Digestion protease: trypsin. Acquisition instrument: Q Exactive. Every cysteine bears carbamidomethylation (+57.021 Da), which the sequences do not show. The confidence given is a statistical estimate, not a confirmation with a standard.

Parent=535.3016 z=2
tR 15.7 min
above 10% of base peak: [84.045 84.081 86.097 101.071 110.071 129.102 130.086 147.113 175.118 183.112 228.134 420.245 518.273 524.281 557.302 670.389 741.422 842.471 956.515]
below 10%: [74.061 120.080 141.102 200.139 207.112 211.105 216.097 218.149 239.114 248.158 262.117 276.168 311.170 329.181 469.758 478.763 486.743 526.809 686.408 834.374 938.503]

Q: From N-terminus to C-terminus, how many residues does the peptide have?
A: Residue count: 10.

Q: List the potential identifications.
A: INTALHTTAK
Probability correct: 99%

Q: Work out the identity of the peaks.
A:
ion	m/z
imm L/I	86.097
y1-H2O	129.102
imm K-NH3	84.081
y1	147.113
y8	842.471
b2	228.134
y5	557.302
imm H	110.071
y1-NH3	130.086
y7	741.422
y4	420.245
y6	670.389
y9	956.515
y2	218.149
a2	200.139
b2-NH3	211.105
int. NT	216.097
int. HT	239.114
b3-H2O	311.170
y9-H2O	938.503
imm T	74.061
b3	329.181
y9-H2O^2	469.758
y9^2	478.763

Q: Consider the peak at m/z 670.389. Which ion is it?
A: The peak at m/z 670.389 belongs to y6, i.e. the last 6 residues (LHTTAK), charge 1+.

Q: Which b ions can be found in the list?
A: b2 and b3.

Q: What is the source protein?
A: EF-hand domain-containing protein (MEDL_61897, A0A8S3UX55), residues 75 to 84.